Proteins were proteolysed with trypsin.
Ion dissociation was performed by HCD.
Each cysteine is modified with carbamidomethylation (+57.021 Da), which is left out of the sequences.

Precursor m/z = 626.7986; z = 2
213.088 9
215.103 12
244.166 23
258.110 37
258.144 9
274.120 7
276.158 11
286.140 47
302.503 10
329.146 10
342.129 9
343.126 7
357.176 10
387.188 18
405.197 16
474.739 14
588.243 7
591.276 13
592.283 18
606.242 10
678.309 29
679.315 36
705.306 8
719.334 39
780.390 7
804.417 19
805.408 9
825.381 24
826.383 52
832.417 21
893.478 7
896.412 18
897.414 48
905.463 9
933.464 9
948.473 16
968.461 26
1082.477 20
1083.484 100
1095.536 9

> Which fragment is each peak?
276.158 (y2+), 405.197 (y3+), 591.276 (y4+), 678.309 (y5+), 825.381 (y6+), 896.412 (y7+), 1082.477 (y9+), 286.140 (b3+), 357.176 (b4+), 387.188 (y3-H2O+), 258.144 (a3+), 258.110 (internal-DAA)

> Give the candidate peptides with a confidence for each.
#1 AVDAAFSWEEK	99%

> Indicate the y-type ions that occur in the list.
y2, y3, y4, y5, y6, y7 and y9.

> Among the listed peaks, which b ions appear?
b3 and b4.

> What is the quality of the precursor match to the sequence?
Calc. m/z 626.7959, error +4.4 ppm.

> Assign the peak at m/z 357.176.
m/z 357.176 represents b4+, namely the first 4 residues (AVDA), charge 1+.